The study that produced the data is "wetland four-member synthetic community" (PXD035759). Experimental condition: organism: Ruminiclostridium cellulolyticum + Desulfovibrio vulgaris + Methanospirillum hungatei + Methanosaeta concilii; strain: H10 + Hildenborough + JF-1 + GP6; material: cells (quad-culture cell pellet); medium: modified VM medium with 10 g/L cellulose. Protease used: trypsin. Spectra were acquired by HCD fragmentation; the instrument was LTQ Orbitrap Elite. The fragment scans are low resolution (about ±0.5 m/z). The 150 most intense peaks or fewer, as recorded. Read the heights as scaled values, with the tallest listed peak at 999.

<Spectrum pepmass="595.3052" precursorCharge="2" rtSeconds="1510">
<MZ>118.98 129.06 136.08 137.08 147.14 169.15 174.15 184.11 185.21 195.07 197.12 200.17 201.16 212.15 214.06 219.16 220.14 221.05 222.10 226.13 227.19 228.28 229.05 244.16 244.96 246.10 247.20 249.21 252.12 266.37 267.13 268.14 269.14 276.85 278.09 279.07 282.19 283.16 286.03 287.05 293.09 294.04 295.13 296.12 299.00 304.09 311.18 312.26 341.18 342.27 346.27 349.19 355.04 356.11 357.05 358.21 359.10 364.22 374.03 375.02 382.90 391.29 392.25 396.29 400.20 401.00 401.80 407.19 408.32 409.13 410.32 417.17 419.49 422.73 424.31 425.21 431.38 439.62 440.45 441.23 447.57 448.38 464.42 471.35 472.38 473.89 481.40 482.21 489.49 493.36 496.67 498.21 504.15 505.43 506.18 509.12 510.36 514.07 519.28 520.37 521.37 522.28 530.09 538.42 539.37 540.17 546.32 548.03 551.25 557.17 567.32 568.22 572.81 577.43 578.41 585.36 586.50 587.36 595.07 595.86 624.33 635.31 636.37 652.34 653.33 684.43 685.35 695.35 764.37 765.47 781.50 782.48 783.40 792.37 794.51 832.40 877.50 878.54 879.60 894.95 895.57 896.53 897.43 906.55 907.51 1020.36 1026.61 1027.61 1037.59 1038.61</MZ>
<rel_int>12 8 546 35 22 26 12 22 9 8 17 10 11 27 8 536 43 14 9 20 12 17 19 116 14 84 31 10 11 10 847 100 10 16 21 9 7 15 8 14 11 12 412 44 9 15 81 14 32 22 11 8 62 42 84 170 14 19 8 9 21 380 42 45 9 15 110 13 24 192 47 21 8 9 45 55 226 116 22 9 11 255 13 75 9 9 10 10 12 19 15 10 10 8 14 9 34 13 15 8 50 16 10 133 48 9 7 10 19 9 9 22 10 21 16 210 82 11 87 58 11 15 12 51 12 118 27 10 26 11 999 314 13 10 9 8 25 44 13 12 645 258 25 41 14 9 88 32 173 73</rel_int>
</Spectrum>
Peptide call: YMNPVNINPK [0.99]
Theoretical neutral mass: 1188.5961 Da; Error: -0.2 ppm; Share of listed intensity explained: 55%; Bond coverage: 9 of 9; Residues the ladder does not order: none
Peak labels:
  781.50 y7
  267.13 a2
  895.57 y8
  295.13 b2
  391.29 y7(2+)
  782.48 y7+i
  896.53 y8+i
  448.38 y8(2+)
  585.36 y5
  409.13 b3
  358.21 y3
  684.43 y6
  244.16 y2
  1026.61 y9
  471.35 y4
  410.32 b3+i
  878.54 y8-NH3
  341.18 y3-NH3
  1027.61 y9+i
  685.35 y6+i
  764.37 y7-NH3
  877.50 y8-H2O
  147.14 y1
  226.13 y2-H2O
  359.10 y3+i
  879.60 y8-NH3+i
  765.47 y7-NH3+i
  472.38 y4+i